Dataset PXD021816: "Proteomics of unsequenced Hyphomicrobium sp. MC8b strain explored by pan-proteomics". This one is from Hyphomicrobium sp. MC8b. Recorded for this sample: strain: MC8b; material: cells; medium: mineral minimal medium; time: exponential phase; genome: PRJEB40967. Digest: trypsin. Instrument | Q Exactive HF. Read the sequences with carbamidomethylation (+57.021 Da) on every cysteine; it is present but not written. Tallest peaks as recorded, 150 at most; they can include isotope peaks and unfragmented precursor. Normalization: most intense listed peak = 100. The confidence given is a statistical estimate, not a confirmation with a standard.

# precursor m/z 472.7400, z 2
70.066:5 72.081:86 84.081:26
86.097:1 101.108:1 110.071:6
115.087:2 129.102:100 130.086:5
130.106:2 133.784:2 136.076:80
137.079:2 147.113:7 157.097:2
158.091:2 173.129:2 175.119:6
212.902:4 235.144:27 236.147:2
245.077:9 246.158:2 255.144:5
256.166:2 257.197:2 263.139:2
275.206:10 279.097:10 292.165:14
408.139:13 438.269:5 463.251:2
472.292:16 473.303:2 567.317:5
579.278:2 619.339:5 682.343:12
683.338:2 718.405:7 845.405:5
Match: VYDEYKK (very high)
Molecular formula: C44H65N9O14
Error: +0.4 ppm
Backbone bonds with an ion: 6 of 6
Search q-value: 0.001
Fragment assignments: imm(V) (72.08), imm(K-NH3) (84.08), imm(K) (101.11), y1-H2O (129.10), y1-NH3 (130.09), y1-H2O isotope (130.11), imm(Y) (136.08), imm(Y) isotope (137.08), y1 (147.11), a2 (235.14), a2 isotope (236.15), internal-DE (245.08), y2-H2O (257.20), b2 (263.14), y2 (275.21), internal-YD (279.10), internal-YK (292.17), internal-YDE (408.14), y3 (438.27), y4 (567.32), y5 (682.34), y6 (845.41)